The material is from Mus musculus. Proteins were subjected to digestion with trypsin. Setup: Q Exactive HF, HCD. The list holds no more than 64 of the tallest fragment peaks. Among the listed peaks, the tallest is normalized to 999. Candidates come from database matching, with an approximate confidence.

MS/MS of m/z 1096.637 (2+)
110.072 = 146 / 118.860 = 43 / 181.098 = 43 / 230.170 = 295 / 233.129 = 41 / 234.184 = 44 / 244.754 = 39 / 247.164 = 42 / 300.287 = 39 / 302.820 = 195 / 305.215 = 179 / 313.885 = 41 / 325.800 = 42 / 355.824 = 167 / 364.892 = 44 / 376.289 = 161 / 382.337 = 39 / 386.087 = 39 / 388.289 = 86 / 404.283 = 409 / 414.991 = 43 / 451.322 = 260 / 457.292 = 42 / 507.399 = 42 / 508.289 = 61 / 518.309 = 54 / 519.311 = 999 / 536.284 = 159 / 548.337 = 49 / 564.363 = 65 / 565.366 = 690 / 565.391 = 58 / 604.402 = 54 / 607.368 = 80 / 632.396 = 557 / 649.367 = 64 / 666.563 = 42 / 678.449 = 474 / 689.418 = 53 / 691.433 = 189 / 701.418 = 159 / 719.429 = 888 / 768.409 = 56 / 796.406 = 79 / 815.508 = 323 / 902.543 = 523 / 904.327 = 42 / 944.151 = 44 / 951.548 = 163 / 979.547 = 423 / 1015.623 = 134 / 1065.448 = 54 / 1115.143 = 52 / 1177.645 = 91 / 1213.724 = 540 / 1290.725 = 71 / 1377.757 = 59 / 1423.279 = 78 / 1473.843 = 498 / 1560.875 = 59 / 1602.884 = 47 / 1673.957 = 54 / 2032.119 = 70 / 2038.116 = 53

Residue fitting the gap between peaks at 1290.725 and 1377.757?
Observed difference: 87.032. Matching residue: serine (S). Residue mass: 87.032.

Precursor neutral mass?
2191.259 Da, found by subtracting 1.00728 from the m/z and multiplying the difference by 2.

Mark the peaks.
[(110.07, "Imm-H"), (305.22, "intact tag"), (376.29, "a1"), (404.28, "b1"), (451.32, "y1"), (519.31, "b2"), (536.28, "int PTISH"), (548.34, "y2-NH3"), (565.37, "y2"), (604.40, "a3"), (607.37, "y8++"), (632.40, "b3"), (649.37, "int PTISHI"), (678.45, "y3"), (691.43, "a4"), (701.42, "b4-H2O"), (719.43, "b4"), (815.51, "y4"), (902.54, "y5"), (951.55, "a6"), (979.55, "b6"), (1015.62, "y6"), (1177.65, "b8"), (1213.72, "y8"), (1290.73, "b9"), (1377.76, "b10"), (1473.84, "y10"), (1560.88, "y11"), (1673.96, "y12")]

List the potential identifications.
[+304.2071]-VDLSPYPTISHINK[+304.2071] (confidence 0.99)

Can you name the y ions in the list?
y1, y2, y3, y4, y5, y6, y8, y10, y11 and y12.

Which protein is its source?
Maleylacetoacetate isomerase (Gstz1, Q9WVL0), residues 178 to 191.

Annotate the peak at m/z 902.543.
The ion observed at m/z 902.543 is y5. It represents the last 5 residues (SHINK), charge 1+.

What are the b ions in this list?
b1, b2, b3, b4, b6, b8, b9 and b10.